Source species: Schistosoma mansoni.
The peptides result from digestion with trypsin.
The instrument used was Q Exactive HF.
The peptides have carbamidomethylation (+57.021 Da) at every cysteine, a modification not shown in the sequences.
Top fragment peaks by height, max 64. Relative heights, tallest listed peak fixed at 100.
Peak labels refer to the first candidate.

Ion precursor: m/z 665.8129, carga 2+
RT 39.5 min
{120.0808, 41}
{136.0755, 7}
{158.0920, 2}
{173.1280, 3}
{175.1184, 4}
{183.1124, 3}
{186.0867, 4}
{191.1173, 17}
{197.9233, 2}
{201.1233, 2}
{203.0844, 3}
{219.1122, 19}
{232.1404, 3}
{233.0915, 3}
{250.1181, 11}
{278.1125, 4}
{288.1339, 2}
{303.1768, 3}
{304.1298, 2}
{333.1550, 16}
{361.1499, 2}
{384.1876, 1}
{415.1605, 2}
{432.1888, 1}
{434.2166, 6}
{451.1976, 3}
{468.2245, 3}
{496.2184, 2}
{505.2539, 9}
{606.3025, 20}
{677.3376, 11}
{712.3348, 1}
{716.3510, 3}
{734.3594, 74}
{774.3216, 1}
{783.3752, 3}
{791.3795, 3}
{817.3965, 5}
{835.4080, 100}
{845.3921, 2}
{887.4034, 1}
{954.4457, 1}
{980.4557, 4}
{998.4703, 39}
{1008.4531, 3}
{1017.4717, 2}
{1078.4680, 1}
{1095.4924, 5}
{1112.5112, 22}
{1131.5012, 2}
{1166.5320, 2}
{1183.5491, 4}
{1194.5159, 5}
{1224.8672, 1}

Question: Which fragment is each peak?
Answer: y1 +R (175.1184) | y2 +G (232.1404) | y3 +A (303.1768) | y4 +M (434.2166) | y5 +A (505.2539) | y6 +T (606.3025) | y7 +A (677.3376) | y8 +G (734.3594) | y9 +T (835.4080) | y10 +Y (998.4703) | y11 +N (1112.5112) | y12 +A (1183.5491) | b2 +FA (219.1122) | b3 +N (333.1550) | b4 +Y (496.2184) | y1-NH3 (158.0920) | y8-H2O (716.3510) | y9-H2O (817.3965) | y10-H2O (980.4557) | y11-NH3 (1095.4924) | y12-NH3 (1166.5320) | a2 (191.1173) | a4 (468.2245) | int AN (186.0867) | int AM (203.0844) | int NY-CO (250.1181) | int NY (278.1125) | int TAM (304.1298) | immonium F (120.0808) | immonium Y (136.0755)

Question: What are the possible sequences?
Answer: FANYTGATAMAGR
Match confidence: 0.99

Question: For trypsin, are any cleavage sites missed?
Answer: Zero missed sites.

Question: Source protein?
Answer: Small ribosomal subunit protein uS2 (A0A3Q0KTS6), residues 90 to 102.

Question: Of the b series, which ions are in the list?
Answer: b2, b3 and b4.

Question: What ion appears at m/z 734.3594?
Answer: m/z 734.3594 is y8: the last 8 residues (GATAMAGR), charge 1+.